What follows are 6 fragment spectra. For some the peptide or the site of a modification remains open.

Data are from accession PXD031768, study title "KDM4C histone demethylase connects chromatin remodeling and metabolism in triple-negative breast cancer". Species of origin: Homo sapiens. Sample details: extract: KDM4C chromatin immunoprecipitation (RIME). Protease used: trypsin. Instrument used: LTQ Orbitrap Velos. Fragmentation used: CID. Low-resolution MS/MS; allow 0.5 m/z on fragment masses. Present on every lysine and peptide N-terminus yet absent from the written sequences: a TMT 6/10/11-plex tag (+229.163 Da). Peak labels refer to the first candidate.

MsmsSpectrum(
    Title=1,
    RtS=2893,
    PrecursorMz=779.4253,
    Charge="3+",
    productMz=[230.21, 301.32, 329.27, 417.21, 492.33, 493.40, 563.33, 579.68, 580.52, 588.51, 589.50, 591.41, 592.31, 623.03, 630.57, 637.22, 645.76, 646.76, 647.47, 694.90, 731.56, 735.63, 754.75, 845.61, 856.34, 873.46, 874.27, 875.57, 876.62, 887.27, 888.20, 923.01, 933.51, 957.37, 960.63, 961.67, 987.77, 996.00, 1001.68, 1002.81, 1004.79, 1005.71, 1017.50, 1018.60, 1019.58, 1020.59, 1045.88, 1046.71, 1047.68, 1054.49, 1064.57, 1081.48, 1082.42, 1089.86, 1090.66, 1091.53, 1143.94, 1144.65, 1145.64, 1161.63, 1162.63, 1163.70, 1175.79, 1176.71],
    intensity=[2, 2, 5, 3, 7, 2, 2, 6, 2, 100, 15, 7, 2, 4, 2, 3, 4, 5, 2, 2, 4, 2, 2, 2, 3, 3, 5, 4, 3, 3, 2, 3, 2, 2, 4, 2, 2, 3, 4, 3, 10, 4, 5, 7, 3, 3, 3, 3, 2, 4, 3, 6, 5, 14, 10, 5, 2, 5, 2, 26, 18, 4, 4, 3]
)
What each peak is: b1 329.27; y3 417.21; b2 492.33; b2+i 493.40; y8(2+) 588.51; b3 591.41; b3+i 592.31; y11(2+) 731.56; y14(2+) 873.46; b6 875.57; b6+i 876.62; y15(2+) 923.01; b14(2+) 960.63; y16(2+) 1004.79; b9-NH3 1144.65; b9-NH3+i 1145.64; b9 1161.63; b9+i 1162.63; y8 1175.79; y8+i 1176.71
Candidates, best first:
#1 VYVGNLGNN[Deamidated]GNKTELER [95%]
Modified residues: deamidation on N9; Matched intensity: 56%; Source protein: Serine/arginine-rich splicing factor 3 (SRSF3, P84103); Position in protein: 12-28; Neutral mass: 2335.254 Da; Order not fixed by the main ion series: G4-L6, G7-N9, G10-E14, L15-R17

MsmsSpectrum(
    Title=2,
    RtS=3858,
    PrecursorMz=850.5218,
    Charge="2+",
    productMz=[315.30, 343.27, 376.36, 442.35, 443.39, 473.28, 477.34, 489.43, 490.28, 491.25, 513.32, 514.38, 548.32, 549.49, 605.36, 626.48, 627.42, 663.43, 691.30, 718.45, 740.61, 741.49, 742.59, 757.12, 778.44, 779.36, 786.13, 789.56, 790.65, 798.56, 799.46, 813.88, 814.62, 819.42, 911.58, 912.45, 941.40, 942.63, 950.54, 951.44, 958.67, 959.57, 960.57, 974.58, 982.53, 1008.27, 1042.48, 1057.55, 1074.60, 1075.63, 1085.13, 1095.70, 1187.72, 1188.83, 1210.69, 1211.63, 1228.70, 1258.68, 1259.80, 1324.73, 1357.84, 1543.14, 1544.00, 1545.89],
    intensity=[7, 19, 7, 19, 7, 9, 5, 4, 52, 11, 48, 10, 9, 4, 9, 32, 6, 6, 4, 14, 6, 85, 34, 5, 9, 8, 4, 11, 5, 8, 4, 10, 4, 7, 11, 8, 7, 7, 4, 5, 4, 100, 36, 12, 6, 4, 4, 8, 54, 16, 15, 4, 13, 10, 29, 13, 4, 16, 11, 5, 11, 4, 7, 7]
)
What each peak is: a1 315.30; b1 343.27; y1 376.36; b2 442.35; b2+i 443.39; y2-NH3 473.28; y2 490.28; y2+i 491.25; b3 513.32; b3+i 514.38; y3 605.36; b4 626.48; b4+i 627.42; y4 718.45; b5 741.49; b5+i 742.59; y5 789.56; y5+i 790.65; b6 798.56; b6+i 799.46; b7 911.58; y7-NH3 942.63; y7 959.57; y7+i 960.57; b8 982.53; y8-NH3 1057.55; y8 1074.60; y8+i 1075.63; b9 1095.70; y9 1187.72; y9+i 1188.83; b10 1210.69; b10+i 1211.63; y10 1258.68; y10+i 1259.80; b11 1324.73; y11 1357.84
Candidates, best first:
#1 IVAIN[Deamidated]GIALDNK [99%]
Modified residues: deamidation on N5; Matched intensity: 81%; Source protein: Disks large homolog 5 (DLG5, Q8TDM6); Position in protein: 761-772; Neutral mass: 1699.029 Da; Order not fixed by the main ion series: none

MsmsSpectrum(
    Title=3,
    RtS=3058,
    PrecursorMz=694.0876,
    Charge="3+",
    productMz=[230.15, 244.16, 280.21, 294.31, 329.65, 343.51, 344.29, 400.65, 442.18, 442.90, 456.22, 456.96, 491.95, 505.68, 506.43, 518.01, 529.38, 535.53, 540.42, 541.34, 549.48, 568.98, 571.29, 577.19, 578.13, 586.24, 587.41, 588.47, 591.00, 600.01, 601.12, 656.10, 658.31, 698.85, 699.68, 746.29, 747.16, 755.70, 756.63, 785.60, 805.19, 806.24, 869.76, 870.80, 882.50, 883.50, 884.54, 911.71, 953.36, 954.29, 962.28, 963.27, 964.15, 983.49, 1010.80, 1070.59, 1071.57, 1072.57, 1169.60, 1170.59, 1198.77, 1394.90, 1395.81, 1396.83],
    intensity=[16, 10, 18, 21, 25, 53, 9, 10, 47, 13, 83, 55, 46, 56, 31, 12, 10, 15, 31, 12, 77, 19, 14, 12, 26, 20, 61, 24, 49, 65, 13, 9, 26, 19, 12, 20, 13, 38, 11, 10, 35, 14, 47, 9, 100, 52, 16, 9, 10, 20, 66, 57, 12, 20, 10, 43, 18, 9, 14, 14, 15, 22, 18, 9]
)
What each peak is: y2 244.16; b1(2+) 294.31; y8(2+) 442.18; b4(2+) 456.22; b6(2+) 549.48; y5 571.29; b1 587.41; b1+i 588.47; b7-H2O(2+) 591.00; b7(2+) 600.01; b9(2+) 698.85; b10(2+) 755.70; y7 785.60; b11(2+) 805.19; b12(2+) 869.76; y8 882.50; y8+i 883.50; b4 911.71; y9 983.49; b5 1010.80; y10 1070.59; y10+i 1071.57; y11 1169.60; b7 1198.77; y13 1394.90; y13+i 1395.81
Candidates, best first:
#1 KVPQVSTPTLVEVS[Dehydrated]R [75%]
#2 KVPQVSTPTLVE[Dehydrated]VSR [10%]
Too few site-determining ions to place the modification firmly.
Neutral mass: 2079.241 Da

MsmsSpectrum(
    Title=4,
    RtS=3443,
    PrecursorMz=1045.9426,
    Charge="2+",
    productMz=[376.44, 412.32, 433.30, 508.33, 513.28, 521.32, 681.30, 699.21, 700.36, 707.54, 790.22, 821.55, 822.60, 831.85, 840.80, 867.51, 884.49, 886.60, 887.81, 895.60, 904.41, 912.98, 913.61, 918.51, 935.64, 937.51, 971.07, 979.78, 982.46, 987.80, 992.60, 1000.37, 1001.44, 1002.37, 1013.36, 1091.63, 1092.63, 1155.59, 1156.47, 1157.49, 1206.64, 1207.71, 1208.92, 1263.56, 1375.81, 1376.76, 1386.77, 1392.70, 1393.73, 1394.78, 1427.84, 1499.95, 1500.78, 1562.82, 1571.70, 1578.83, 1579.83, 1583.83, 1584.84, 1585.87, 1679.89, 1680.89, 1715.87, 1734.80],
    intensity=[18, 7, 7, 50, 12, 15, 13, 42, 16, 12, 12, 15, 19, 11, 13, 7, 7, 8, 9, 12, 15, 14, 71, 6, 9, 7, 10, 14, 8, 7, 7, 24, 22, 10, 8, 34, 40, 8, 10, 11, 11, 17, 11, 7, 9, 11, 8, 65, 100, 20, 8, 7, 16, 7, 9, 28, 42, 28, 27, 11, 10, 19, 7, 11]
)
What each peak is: y3 412.32; y4 513.28; b2 521.32; y5-H2O 681.30; y5 699.21; y5+i 700.36; b5 821.55; y7-H2O 867.51; b6-NH3 918.51; b6 935.64; y8-H2O 982.46; b7 992.60; y8 1000.37; b8 1091.63; y10 1156.47; b9 1206.64; b10 1263.56; b11-NH3 1375.81; b11 1392.70; b12 1578.83; b13 1679.89; y15-H2O 1715.87
Candidates, best first:
#1 QYANDNGVDGEWTYDD [99%]
Modified residues: only the fixed ones; Matched intensity: 32%; Source protein: Immunoglobulin G-binding protein G (spg, P06654); Position in protein: 258-273; Neutral mass: 2089.871 Da; Order not fixed by the main ion series: Q1-Y2, A3-D5, Y14-D16

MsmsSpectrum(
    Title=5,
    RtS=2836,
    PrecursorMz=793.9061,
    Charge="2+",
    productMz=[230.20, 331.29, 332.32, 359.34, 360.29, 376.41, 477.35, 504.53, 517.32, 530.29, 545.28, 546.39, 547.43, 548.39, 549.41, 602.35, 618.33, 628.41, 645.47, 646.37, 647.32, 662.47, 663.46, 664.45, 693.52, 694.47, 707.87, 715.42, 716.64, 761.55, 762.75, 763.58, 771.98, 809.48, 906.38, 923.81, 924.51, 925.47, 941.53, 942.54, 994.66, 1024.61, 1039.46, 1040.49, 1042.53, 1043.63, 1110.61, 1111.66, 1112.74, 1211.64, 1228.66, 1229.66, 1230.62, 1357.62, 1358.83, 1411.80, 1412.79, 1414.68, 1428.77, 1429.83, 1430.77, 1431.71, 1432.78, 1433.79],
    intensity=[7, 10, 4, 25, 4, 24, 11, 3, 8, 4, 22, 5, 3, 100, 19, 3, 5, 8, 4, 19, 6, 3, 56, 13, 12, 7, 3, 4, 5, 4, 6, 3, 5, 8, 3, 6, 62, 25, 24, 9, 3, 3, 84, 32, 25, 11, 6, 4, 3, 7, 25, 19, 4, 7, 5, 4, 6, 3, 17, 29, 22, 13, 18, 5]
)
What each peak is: a1 331.29; b1 359.34; b1+i 360.29; y1 376.41; y2 477.35; a2 517.32; y3-H2O 530.29; b2 545.28; b2+i 546.39; y3 548.39; y3+i 549.41; a3 618.33; b3-H2O 628.41; y4-H2O 645.47; b3 646.37; b3+i 647.32; y4 663.46; y4+i 664.45; b4 809.48; b5-H2O 906.38; b5 924.51; b5+i 925.47; y6 941.53; y6+i 942.54; y7-H2O 1024.61; b6 1039.46; b6+i 1040.49; y7 1042.53; y7+i 1043.63; b7 1110.61; b7+i 1111.66; y8 1228.66; y8+i 1229.66
Candidates, best first:
#1 EWTYDDATK [99%]
Modified residues: only the fixed ones; Matched intensity: 75%; Source protein: Immunoglobulin G-binding protein G (spg, P06654); Position in protein: 268-276; Neutral mass: 1585.798 Da; Order not fixed by the main ion series: none

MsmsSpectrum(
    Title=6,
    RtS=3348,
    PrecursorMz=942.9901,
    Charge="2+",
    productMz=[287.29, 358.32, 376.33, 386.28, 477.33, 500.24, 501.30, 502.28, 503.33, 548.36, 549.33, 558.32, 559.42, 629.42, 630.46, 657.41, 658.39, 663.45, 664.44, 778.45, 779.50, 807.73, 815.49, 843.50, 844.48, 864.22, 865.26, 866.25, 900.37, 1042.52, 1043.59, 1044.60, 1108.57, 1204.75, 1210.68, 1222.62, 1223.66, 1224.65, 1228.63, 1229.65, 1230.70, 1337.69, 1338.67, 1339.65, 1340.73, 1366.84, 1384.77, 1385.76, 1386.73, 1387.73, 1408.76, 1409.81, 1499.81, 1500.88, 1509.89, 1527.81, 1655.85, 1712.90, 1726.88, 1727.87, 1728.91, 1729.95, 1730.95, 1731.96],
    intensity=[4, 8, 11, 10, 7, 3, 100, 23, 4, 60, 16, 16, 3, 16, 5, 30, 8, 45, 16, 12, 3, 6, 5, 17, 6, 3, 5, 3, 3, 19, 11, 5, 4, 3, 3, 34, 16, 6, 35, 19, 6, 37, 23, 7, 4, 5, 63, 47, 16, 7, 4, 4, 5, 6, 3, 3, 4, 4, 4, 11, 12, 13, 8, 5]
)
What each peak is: b1 287.29; y1 376.33; b2 386.28; y2 477.33; b3 501.30; b3+i 502.28; y3 548.36; y3+i 549.33; b4 558.32; b4+i 559.42; a5 629.42; b5 657.41; b5+i 658.39; y4 663.45; y4+i 664.44; y5 778.45; y5+i 779.50; a6 815.49; b6 843.50; b6+i 844.48; y7 1042.52; y7+i 1043.59; b9-H2O 1204.75; y8-H2O 1210.68; b9 1222.62; b9+i 1223.66; y8 1228.63; y8+i 1229.65; b10 1337.69; b10+i 1338.67; y10-H2O 1366.84; y10 1384.77; y10+i 1385.76; b11 1408.76; b11+i 1409.81; y11 1499.81; y11+i 1500.88; b12 1509.89
Candidates, best first:
#1 GVDGVWTYDDATK [99%]
Modified residues: only the fixed ones; Matched intensity: 82%; Source protein: Immunoglobulin G-binding protein G (spg, P06654); Position in protein: 334-346; Neutral mass: 1883.966 Da; Order not fixed by the main ion series: T7-Y8